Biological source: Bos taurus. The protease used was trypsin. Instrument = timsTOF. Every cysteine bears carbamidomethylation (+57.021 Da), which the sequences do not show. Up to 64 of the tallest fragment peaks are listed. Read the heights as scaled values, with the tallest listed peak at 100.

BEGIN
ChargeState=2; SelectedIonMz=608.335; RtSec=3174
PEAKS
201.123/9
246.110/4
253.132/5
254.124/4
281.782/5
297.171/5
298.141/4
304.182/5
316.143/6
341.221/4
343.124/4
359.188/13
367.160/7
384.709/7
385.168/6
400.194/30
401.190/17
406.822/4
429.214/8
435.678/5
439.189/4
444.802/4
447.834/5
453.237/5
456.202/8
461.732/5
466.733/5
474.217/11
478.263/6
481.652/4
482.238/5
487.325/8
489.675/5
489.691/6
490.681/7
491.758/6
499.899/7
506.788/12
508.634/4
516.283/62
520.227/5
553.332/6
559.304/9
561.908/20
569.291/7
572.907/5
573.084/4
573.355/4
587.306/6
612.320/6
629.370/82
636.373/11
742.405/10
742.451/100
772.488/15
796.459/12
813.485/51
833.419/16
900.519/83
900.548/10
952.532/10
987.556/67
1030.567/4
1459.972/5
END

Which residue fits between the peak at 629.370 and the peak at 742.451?
The gap is 113.081, which matches leucine or isoleucine (L/I), residue mass 113.084.

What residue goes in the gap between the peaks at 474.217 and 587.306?
For a gap of 113.089, the match is leucine or isoleucine (L/I), with residue mass 113.084.

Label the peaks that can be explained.
- a2, 201.123
- b3-H2O, 298.141
- b3, 316.143
- int LSSA, 359.188
- b4-H2O, 385.168
- y3-NH3, 400.194
- b5-H2O, 456.202
- b5, 474.217
- y4, 516.283
- a6, 559.304
- b6-H2O, 569.291
- b6, 587.306
- y5, 629.370
- y6, 742.451
- y7-NH3, 796.459
- y7, 813.485
- y8, 900.519
- y9, 987.556

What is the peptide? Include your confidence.
DLSSALIVNQR
Probability correct: 0.99
Alternatives: none in contention

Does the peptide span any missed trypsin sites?
No.

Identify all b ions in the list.
b3, b5 and b6.

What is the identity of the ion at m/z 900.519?
m/z: 900.519 | Ion: y8 | Description: the last 8 residues (SALIVNQR), charge 1+

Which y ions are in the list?
y4, y5, y6, y7, y8 and y9.